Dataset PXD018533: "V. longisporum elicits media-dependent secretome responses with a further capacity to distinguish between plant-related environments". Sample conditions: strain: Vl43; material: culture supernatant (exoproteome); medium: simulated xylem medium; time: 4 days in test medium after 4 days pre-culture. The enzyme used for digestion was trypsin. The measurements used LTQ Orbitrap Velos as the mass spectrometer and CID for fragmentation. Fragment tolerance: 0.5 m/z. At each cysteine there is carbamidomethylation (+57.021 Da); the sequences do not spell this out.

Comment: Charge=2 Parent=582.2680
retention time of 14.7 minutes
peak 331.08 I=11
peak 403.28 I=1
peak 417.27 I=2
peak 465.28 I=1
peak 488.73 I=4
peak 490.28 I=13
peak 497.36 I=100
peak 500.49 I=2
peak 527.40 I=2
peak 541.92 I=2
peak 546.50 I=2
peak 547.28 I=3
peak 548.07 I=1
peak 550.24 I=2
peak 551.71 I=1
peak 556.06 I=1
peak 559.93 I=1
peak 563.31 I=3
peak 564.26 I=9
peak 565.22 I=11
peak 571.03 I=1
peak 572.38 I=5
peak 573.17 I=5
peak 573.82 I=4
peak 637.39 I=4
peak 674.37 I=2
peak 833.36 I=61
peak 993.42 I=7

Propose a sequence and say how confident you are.
AVCPVM(+15.99)SNNR, 99%

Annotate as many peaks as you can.
b3 = 331.08, y3 = 403.28, y7^2 = 417.27, y4 = 490.28, y8^2 = 497.36, parent-H2O^2 = 573.17, y5 = 637.39, b6 = 674.37, y7 = 833.36, y8 = 993.42

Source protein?
Catalase (HYQ45_006136, A0A8I2ZQQ1), residues 413 to 422; the same sequence is also encoded elsewhere (other genes: 2).

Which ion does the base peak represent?
The peak at m/z 497.36 comes from y8^2, that is, the last 8 residues (CPVMSNNR), charge 2+.

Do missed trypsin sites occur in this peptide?
The peptide contains none.

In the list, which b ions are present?
b3 and b6.